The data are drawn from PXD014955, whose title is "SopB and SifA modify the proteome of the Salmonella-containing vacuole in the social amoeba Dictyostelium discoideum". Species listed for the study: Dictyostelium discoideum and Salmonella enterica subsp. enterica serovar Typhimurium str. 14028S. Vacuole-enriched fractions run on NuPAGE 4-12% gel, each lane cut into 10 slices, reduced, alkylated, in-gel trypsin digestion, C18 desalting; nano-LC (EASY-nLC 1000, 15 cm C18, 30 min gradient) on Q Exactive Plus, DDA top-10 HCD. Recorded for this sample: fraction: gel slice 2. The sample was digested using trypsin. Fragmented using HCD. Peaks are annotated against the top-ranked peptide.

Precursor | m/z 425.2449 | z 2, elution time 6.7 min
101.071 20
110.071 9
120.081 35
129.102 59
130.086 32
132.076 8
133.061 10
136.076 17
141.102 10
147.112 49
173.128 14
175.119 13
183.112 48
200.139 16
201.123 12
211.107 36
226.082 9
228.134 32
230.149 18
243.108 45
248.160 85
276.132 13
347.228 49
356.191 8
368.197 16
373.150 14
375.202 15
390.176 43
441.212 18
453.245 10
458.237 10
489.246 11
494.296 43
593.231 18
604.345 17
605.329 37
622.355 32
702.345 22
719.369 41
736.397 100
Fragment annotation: 101.071 (Imm-Q) | 120.081 (Imm-F) | 129.102 (y1-H2O) | 130.086 (y1-NH3) | 147.112 (y1) | 173.128 (internal-VT-CO) | 183.112 (internal-VT-H2O) | 200.139 (a2) | 201.123 (internal-VT) | 211.107 (b2-NH3) | 228.134 (b2) | 230.149 (y2-H2O) | 243.108 (internal-NQ) | 248.160 (y2) | 276.132 (internal-QF) | 347.228 (y3) | 356.191 (b3) | 375.202 (internal-QFV) | 390.176 (internal-NQF) | 489.246 (internal-NQFV) | 494.296 (y4) | 604.345 (y5-H2O) | 605.329 (y5-NH3) | 622.355 (y5) | 719.369 (y6-NH3) | 736.397 (y6)
Peptide call: LNQFVTK 99%
Elemental formula: C39H64N10O11
Calculated mass: 848.4756 Da
Precursor error: -0.4 ppm
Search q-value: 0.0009
From protein: NACHT domain-containing protein (DDB_G0293032, Q54CE3)
Residues whose order the peaks leave open: none